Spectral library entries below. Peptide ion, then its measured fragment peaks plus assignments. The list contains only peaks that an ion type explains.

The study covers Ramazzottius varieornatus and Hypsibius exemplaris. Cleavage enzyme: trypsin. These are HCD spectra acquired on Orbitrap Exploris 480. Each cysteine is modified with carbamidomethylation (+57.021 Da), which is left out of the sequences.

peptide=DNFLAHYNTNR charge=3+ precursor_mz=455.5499
175.119 15 y(1)
181.109 19 AH-CO internal
202.081 14 a(2)
209.104 36 AH internal
212.065 16 b(2)-H2O
213.052 10 b(2)-NH3
230.077 32 b(2)
402.691 85 y(6)^2
438.210 43 y(7)^2
494.755 10 y(8)^2
504.255 27 y(4)
568.283 16 y(9)^2
667.321 100 y(5)
804.381 19 y(6)
875.411 18 y(7)
Probability correct: 0.99

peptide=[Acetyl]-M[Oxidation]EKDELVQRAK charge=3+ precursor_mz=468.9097
147.114 11 y(1)
190.053 42 b(1)
218.148 7 y(2)
301.192 20 y(5)^2
447.580 48 p-CH4SO^3
479.770 12 y(8)^2
484.301 8 y(4)-H2O
485.283 14 y(4)-NH3
502.309 100 y(4)
562.220 19 b(4)
599.338 10 y(10)-H2O^2
601.379 76 y(5)
608.336 13 y(10)^2
608.841 19 y(10)^2 iso1
627.265 20 b(5)-CH4SO
691.255 45 b(5)
714.464 16 y(6)
804.349 18 b(6)
958.534 12 y(8)
Probability correct: 0.99

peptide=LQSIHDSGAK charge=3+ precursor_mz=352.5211
110.071 100 imm H
129.102 78 y(1)-H2O
130.086 64 y(1)-NH3
147.113 66 y(1)
201.123 9 y(2)-NH3
225.124 9 b(2)-NH3
242.149 14 b(2)
253.093 19 HD internal
275.170 11 y(3)
307.648 83 y(6)^2
311.168 8 b(3)-H2O
362.204 52 y(4)
364.191 15 y(7)^2
366.180 8 IHD internal
407.709 27 y(8)^2
462.729 46 y(9)-H2O^2
463.225 100 y(9)-NH3^2
477.229 52 y(5)
596.277 8 y(6)-H2O
597.272 6 y(6)-NH3
614.288 86 y(6)
727.374 18 y(7)
814.409 11 y(8)
Probability correct: 0.99

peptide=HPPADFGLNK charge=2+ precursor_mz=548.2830
120.081 4 imm F
129.102 42 y(1)-H2O
130.086 9 y(1)-NH3
147.113 18 y(1)
169.098 2 PA internal
235.119 68 b(2)
244.130 10 y(2)-NH3
261.156 21 y(2)
284.124 6 PAD internal
314.160 11 b(3)-H2O
381.177 10 PPAD internal
431.225 25 y(8)^2
471.240 4 y(9)-NH3^2
479.754 100 y(9)^2
488.216 4 PADFG internal
500.229 6 b(5)-H2O
518.237 6 b(5)
539.279 28 p-H2O^2
578.330 13 y(5)
585.266 4 PPADFG internal
601.302 5 PADFGL internal
665.306 2 b(6)
693.360 4 y(6)
704.313 3 b(7)-H2O
722.329 10 b(7)
764.387 10 y(7)
807.414 5 a(8)
817.401 8 b(8)-H2O
835.407 13 b(8)
844.421 4 y(8)-NH3
861.448 67 y(8)
931.440 6 b(9)-H2O
940.486 3 y(9)-H2O
941.471 4 y(9)-NH3
949.455 6 b(9)
958.499 50 y(9)
Probability correct: 0.99